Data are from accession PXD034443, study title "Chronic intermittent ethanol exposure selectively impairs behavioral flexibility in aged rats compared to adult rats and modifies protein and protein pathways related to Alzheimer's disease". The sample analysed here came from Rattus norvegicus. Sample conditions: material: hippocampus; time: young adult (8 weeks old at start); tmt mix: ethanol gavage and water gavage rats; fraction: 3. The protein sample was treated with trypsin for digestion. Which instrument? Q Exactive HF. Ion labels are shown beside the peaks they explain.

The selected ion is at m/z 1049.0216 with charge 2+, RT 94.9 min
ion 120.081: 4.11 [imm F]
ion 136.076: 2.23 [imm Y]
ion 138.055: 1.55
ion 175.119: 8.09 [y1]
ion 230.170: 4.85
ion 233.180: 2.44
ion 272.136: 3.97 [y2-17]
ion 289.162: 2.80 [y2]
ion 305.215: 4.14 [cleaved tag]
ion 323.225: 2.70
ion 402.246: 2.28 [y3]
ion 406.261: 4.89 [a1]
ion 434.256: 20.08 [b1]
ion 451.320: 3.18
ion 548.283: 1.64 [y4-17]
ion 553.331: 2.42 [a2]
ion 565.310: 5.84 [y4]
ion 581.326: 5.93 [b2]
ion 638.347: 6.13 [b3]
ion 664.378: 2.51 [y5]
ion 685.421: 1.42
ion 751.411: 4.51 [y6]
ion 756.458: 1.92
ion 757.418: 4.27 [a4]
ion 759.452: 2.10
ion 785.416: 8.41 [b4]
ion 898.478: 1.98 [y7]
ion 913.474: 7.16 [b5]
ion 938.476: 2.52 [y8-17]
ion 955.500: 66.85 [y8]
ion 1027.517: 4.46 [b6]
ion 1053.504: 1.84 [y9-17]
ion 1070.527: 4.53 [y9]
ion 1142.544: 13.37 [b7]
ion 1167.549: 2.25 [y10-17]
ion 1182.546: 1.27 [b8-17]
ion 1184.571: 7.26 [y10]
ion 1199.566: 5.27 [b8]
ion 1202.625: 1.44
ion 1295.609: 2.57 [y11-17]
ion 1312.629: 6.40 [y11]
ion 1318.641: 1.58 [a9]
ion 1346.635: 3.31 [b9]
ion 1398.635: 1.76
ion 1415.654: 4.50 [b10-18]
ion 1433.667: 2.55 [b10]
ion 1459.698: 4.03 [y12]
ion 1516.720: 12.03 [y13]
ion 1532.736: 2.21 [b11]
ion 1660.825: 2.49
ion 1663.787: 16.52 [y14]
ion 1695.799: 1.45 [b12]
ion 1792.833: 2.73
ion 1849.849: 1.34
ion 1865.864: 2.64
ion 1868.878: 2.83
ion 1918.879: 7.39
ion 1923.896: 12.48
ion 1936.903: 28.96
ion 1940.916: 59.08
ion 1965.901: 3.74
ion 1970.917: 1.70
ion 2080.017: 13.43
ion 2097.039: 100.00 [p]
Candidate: [TMTpro]-EFGFQNN[Deamidated]GFSVYINR
ID confidence: very high, 99%
Alternative assignments: none close
Modified residues: a TMTpro tag on the N-terminus and deamidation on N7 | Molecular formula: C90[13C]7H138N22[15N]2O28 | Theoretical neutral mass: 2096.0288 Da | Error: -0.1 ppm | Cleavages seen: 14 of 14 | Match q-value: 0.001 | Protein match: Nuclear protein localization protein 4 homolog (Nploc4, Q9ES54) | Location: 36-50 | Organism: Rattus norvegicus